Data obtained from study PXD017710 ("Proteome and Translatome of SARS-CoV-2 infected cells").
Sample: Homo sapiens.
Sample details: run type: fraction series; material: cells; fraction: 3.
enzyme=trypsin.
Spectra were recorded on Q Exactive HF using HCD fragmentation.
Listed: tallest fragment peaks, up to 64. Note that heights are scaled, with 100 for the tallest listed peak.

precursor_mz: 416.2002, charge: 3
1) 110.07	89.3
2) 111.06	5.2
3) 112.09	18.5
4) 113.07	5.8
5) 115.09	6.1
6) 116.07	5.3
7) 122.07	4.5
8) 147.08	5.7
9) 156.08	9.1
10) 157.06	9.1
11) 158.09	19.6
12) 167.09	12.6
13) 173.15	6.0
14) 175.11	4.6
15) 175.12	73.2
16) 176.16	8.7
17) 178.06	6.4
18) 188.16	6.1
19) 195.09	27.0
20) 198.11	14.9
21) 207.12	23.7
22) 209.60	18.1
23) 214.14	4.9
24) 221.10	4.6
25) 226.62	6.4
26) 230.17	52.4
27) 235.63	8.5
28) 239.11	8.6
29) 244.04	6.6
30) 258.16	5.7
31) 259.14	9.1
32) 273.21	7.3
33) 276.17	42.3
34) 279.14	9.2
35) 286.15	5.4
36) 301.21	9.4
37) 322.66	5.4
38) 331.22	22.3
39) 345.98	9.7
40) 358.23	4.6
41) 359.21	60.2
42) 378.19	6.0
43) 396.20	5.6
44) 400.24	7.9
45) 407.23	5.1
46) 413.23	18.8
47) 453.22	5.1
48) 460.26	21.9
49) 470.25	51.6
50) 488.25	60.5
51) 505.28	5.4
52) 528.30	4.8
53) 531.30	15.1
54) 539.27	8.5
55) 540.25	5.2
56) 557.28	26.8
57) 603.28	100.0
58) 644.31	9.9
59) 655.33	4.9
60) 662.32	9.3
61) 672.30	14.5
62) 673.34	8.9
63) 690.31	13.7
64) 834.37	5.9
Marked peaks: 175.12 y1, 276.17 y2, 413.23 y3, 207.12 y3++, 470.25 y4, 235.63 y4++, 557.28 y5, 279.14 y5++, 644.31 y6, 322.66 y6++, 359.21 b1, 488.25 b2, 603.28 b3, 690.31 b4, 834.37 b6, 158.09 y1-NH3, 258.16 y2-H2O, 259.14 y2-NH3, 396.20 y3-NH3, 198.11 y3-H2O++, 453.22 y4-NH3, 226.62 y4-H2O++, 539.27 y5-H2O, 540.25 y5-NH3, 672.30 b4-H2O, 331.22 a1, 460.26 a2, 662.32 a4, 167.09 internal GH-CO, 195.09 internal GH, 221.10 internal HT-H2O, 239.11 internal HT, 110.07 Imm-H, 112.09 Imm-R-NH3, 230.17 whole tag
Assignment: [+229.1629]-EEDSSGHTR (near certain)
Calculated monoisotopic mass: 1245.5788 Da
Precursor mass error: -0.1 ppm
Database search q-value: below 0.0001
Neutral mass: 1245.579 Da
Stretches of unproven order: none